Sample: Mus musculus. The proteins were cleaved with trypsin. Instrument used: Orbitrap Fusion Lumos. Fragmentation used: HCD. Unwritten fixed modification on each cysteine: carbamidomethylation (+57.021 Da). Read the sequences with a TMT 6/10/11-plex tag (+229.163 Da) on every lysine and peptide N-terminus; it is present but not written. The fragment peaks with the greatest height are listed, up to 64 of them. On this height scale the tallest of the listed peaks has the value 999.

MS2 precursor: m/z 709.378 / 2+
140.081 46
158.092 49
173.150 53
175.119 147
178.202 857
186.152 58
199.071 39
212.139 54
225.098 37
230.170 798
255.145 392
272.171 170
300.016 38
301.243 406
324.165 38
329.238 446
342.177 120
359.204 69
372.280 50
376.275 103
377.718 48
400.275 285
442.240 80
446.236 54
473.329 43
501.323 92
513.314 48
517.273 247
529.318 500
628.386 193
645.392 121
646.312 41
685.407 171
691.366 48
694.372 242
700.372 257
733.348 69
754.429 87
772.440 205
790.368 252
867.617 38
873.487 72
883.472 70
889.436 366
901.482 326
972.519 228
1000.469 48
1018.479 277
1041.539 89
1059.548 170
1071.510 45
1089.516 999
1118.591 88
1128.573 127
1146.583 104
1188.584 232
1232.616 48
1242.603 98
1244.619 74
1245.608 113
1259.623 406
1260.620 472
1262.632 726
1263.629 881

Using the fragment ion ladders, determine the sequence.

The precursor ion (m/z 709.378, charge 2+) has a neutral mass of 1416.741 Da.

y ladder as read from the C-terminus, with water plus a proton (19.018) as the base:
y1 175.119: +156.101 = R
y2 272.171: +97.052 = P
y3 359.204: +87.033 = S
y4 446.236: +87.032 = S
y5 517.273: +71.037 = A
y6 646.312: +129.039 = E
y7 733.348: +87.036 = S
y8 790.368: +57.020 = G
y9 889.436: +99.068 = V
y10 1018.479: +129.043 = E
y11 1089.516: +71.037 = A
Delta mass, final y ion to intact peptide (MH+): 328.23 = V with the terminal +229.16

With a proton (1.007) as the starting point, the b ladder from the N-terminus reads:
b1 329.238: +328.231 = V with the terminal +229.16
b2 400.275: +71.037 = A
b3 529.318: +129.043 = E
b4 628.386: +99.068 = V
b5 685.407: +57.021 = G
b6 772.440: +87.033 = S
b7 901.482: +129.042 = E
b8 972.519: +71.037 = A
b9 1059.548: +87.029 = S
b10 1146.583: +87.035 = S
Last b ion to MH+ minus water: 253.16 = perhaps P + R (order unknown)

Answer: the peptide is VAEVGSEASSPR, with calculated mass 1416.741 Da.

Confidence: almost certain, 99%
Labelled peaks:
1089.516 y11
230.170 tag ion
529.318 b3
329.238 b1
301.243 a1
255.145 y2-NH3
889.436 y9
901.482 b7
400.275 b2
1018.479 y10
700.372 p-H2O^2+
790.368 y8
517.273 y5
972.519 b8
772.440 b6
628.386 b4
685.407 b5
272.171 y2
1059.548 b9
175.119 y1
1128.573 b10-H2O
342.177 y3-NH3
1146.583 b10
501.323 a3
1041.539 b9-H2O
1118.591 a10
754.429 b6-H2O
873.487 a7
883.472 b7-H2O
359.204 y3
733.348 y7
446.236 y4
372.280 a2
158.092 y1-NH3
1000.469 y10-H2O
1071.510 y11-H2O
646.312 y6